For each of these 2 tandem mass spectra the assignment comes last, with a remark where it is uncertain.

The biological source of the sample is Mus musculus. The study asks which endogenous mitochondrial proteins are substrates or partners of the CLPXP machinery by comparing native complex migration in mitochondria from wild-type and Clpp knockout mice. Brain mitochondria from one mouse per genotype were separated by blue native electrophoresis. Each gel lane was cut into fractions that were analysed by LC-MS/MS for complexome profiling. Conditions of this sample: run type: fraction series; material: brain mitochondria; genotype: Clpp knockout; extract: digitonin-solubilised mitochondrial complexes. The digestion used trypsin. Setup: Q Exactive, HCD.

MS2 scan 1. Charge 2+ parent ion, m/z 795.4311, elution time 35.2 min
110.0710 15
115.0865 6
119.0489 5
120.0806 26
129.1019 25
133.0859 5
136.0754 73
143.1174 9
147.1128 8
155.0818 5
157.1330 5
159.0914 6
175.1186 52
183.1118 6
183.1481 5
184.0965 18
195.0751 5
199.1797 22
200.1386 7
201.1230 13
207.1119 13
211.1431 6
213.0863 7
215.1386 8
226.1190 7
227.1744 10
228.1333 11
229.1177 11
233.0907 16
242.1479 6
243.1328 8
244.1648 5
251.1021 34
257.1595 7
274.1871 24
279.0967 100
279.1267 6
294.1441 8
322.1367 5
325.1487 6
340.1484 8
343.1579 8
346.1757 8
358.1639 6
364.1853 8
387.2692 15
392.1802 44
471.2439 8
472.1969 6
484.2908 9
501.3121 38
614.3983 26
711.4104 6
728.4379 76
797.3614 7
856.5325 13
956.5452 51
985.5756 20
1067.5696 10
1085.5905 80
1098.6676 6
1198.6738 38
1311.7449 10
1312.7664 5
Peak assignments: 175.1186 is y1 | 274.1871 is y2 | 387.2692 is y3 | 501.3121 is y4 | 614.3983 is y5 | 728.4379 is y6 | 956.5452 is y7 | 1085.5905 is y8 | 1198.6738 is y9 | 279.0967 is b2 | 392.1802 is b3 | 257.1595 is y2-NH3 | 484.2908 is y4-NH3 | 711.4104 is y6-NH3 | 251.1021 is a2 | 364.1853 is a3 | 199.1797 is internal LL-CO | 200.1386 is internal NI-CO | 201.1230 is internal DL-CO | 215.1386 is internal LE-CO | 227.1744 is internal LL | 228.1333 is internal NI | 229.1177 is internal DL | 243.1328 is internal LE | 343.1579 is internal K[+100.0160]N | 471.2439 is internal LEK[+100.0160] | 136.0754 is Imm-Y
Best match: YDLLEK[+100.0160]NINIVR
Reliability: fairly confident

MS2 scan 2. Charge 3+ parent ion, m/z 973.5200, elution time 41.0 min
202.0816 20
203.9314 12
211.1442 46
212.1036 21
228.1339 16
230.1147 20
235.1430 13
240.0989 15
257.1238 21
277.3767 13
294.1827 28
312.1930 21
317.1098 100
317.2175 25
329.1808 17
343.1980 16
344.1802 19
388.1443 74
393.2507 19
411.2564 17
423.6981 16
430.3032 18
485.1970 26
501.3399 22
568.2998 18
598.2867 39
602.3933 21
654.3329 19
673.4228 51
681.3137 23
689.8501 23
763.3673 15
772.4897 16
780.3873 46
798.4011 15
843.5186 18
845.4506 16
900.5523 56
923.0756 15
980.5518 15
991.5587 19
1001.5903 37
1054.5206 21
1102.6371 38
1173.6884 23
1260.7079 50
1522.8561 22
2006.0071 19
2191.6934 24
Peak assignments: 317.2175 is y3 | 430.3032 is y4 | 501.3399 is y5 | 602.3933 is y6 | 673.4228 is y7 | 772.4897 is y8 | 843.5186 is y9 | 900.5523 is y10 | 1001.5903 is y11 | 1102.6371 is y12 | 1173.6884 is y13 | 1260.7079 is y14 | 1522.8561 is y16 | 202.0816 is b2 | 317.1098 is b3 | 388.1443 is b4 | 485.1970 is b5 | 598.2867 is b6 | 798.4011 is b8 | 1054.5206 is b10 | 681.3137 is b7-H2O | 780.3873 is b8-H2O | 211.1442 is internal PI | 212.1036 is internal GTA-H2O | 228.1339 is internal VQ | 230.1147 is internal GTA | 257.1238 is internal QQ | 294.1827 is internal PIT-H2O | 312.1930 is internal PIT | 329.1808 is internal TVQ | 343.1980 is internal LGTA
Best match: [+57.0215]-SGDAPITVQQLGTAYVSATTGAVATALGLK
Reliability: leaning